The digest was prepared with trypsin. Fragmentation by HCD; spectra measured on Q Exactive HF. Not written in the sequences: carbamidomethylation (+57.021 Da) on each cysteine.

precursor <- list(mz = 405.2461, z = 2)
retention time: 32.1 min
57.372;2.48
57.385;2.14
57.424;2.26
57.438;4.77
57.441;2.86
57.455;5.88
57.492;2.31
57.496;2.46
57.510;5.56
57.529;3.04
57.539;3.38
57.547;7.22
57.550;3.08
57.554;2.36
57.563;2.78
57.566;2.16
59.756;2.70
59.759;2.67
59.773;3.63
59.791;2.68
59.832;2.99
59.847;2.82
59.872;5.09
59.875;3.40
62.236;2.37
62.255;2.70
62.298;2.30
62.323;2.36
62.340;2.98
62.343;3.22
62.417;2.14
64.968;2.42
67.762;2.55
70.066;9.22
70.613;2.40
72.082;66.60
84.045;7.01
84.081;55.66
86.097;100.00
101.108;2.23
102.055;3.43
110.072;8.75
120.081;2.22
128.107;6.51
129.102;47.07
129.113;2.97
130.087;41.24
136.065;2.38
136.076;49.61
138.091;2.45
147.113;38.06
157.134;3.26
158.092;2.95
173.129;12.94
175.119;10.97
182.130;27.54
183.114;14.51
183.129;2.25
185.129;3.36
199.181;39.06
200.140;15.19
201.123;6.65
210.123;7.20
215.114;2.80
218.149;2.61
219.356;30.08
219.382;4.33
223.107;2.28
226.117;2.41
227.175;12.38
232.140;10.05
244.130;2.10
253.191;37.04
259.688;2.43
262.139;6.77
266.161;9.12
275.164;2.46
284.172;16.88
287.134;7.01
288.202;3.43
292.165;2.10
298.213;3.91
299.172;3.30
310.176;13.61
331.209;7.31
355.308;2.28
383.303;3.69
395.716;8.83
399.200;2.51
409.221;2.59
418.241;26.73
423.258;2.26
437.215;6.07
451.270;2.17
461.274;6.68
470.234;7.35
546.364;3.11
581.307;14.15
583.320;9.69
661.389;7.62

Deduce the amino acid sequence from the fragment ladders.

Given a precursor m/z of 405.2461 and a charge of 2+, the neutral mass equals 808.478 Da.

Stepping through the y ions from the C-terminus, beginning from water plus a proton (19.018):
y1 147.113: +128.095 = K
y2 284.172: +137.059 = H
y3 399.200: +115.028 = D
y4 470.234: +71.034 = A
y5 583.320: +113.086 = L/I
The whole peptide (MH+) lies 226.16 above the last y ion, matching maybe L/I + L/I

Together the steps give (226.16 Da)LADHK, with each open stretch written as its mass. Mass does not tell L from I, so L stands for either.

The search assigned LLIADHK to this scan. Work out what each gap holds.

LL weighs 226.168, for the gap of 226.16.
Whole peptide: calculated 808.481 Da, measured 808.478.

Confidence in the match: 0.95
Annotated peaks: imm L/I 86.097, imm K-NH3 84.081, y1-H2O 129.102, y1-NH3 130.087, a2 199.181, y1 147.113, y2 284.172, b2 227.175, y5 583.320, y2-H2O 266.161, imm H 110.072, y4 470.234, internal-IADH 437.215, internal-LIA 298.213, y3 399.200, imm K 101.108, y5 2+ 292.165